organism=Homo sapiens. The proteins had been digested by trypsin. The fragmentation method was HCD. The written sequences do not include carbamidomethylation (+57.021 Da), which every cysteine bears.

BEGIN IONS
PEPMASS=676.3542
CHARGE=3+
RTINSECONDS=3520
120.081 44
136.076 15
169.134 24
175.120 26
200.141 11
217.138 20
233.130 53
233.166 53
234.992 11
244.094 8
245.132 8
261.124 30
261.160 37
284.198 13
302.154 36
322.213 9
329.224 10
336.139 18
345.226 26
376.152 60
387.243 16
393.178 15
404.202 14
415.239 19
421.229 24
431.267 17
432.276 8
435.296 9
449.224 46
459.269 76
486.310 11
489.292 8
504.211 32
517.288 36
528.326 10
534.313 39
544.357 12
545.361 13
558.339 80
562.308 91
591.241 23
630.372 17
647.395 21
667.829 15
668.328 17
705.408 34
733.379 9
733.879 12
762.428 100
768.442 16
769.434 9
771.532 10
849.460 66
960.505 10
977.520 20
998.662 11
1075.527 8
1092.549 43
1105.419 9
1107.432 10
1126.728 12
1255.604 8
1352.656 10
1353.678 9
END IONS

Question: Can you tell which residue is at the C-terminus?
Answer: Arginine (R)

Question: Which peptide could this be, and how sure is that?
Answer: IFMGLIPYDQSGFVNGIR
Confidence: firm

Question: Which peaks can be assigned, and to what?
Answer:
y1	175.120
y3	345.226
y4	459.269
y5	558.339
y6	705.408
y7	762.428
y8	849.460
y9	977.520
y10	1092.549
y11	1255.604
y12	1352.656
y13++	733.379
b2	261.160
b4	449.224
b5	562.308
y10-NH3	1075.527
y12-H2O++	667.829
y12-NH3++	668.328
a2	233.166
a4	421.229
a5	534.313
int PY-CO	233.130
int DQ	244.094
int PY	261.124
int GLI	284.198
int MGL	302.154
int FMG	336.139
int PYD	376.152
int MGLI	415.239
int PYDQ	504.211
int PYDQS	591.241
imm F	120.081
imm Y	136.076
y13++ iso1	733.879